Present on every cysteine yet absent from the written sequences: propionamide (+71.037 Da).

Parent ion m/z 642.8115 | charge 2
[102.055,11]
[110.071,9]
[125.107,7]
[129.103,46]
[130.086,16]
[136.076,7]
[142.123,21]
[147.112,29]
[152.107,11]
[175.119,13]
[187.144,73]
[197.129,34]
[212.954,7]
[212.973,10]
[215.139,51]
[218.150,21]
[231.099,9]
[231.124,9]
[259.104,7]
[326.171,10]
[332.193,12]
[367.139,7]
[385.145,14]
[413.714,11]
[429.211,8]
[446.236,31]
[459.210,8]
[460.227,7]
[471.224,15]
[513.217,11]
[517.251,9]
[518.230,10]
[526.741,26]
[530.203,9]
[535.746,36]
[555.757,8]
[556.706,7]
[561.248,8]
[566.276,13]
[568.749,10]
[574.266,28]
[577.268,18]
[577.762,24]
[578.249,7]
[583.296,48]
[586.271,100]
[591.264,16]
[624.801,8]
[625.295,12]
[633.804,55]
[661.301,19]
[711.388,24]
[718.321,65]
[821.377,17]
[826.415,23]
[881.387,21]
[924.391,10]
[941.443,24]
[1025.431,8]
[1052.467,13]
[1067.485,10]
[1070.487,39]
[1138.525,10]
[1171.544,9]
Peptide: LTEDDKHNNAK (99%)
Share of listed intensity explained: 70%
Backbone bonds with an ion: 10 of 10
Measured neutral mass: 1283.608 Da
Interpreted peaks:
147.112  y1
218.150  y2
332.193  y3
446.236  y4
583.296  y5
711.388  y6
826.415  y7
413.714  y7²⁺
941.443  y8
471.224  y8²⁺
1070.487  y9
535.746  y9²⁺
1171.544  y10
586.271  y10²⁺
215.139  b2
459.210  b4
1067.485  b9
1138.525  b10
129.103  y1-H2O
130.086  y1-NH3
429.211  y4-NH3
566.276  y5-NH3
1052.467  y9-H2O
526.741  y9-H2O²⁺
577.268  y10-H2O²⁺
577.762  y10-NH3²⁺
197.129  b2-H2O
326.171  b3-H2O
821.377  b7-H2O
561.248  b10-NH3²⁺
187.144  a2
633.804  precursor-H2O²⁺
231.099  int. TE
102.055  Imm-E
110.071  Imm-H

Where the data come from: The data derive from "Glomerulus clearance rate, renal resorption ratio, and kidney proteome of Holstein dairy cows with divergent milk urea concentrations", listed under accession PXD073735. The sample comes from Bos taurus. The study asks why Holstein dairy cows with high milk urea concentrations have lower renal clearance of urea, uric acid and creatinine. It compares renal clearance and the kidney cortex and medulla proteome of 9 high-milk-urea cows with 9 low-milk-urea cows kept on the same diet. The peptides result from digestion with trypsin. Spectra from Q Exactive HF.